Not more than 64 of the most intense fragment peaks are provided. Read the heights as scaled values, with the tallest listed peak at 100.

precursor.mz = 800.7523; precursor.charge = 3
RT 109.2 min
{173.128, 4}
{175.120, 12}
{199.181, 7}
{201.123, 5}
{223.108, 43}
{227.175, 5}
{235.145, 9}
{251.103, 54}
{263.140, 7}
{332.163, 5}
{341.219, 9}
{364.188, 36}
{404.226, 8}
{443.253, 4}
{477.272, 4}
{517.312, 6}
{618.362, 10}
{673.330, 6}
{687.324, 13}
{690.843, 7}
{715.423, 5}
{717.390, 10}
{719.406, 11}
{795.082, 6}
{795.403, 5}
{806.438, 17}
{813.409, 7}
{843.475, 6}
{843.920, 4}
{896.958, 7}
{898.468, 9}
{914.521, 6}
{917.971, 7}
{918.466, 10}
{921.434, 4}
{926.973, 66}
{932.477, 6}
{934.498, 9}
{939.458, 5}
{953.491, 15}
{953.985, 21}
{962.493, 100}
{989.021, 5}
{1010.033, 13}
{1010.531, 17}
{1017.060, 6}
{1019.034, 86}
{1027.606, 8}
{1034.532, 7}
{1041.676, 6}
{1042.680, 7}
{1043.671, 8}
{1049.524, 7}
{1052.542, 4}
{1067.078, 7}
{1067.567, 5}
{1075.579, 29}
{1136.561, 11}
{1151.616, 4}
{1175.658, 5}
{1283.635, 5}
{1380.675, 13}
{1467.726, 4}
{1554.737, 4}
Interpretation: SYIIAGGLGGFGLELAQWLIQR with a calcium ion in place of two protons (+37.947 Da); the site is not settled [0.90]
From protein: Fatty acid synthase (FASN, P49327)
Location: 1886-1907
Taxon: Homo sapiens
Measured neutral mass: 2399.235 Da
Peak labels: y18^2+ = 962.493 | y19^2+ = 1019.034 | y17^2+ = 926.973 | b2 = 251.103 | a2 = 223.108 | b3 = 364.188 | y20^2+ = 1075.579 | y18-17^2+ = 953.985 | y19-17^2+ = 1010.531 | y18-18^2+ = 953.491 | y19-18^2+ = 1010.033 | y1 = 175.120 | y17-17^2+ = 918.466 | y20^3+ = 717.390 | y16^2+ = 898.468 | y8 = 1027.606 | y14^2+ = 813.409 | y17-18^2+ = 917.971 | internal II-28 = 199.181 | y7 = 914.521 | precursor-17^3+ = 795.082 | y5 = 715.423 | internal II = 227.175 | b4 = 477.272

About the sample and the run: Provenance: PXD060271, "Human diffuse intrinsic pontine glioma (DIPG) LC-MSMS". Taxonomy: Homo sapiens. The proteins had been digested by trypsin. Run on Q Exactive HF, fragmented with HCD.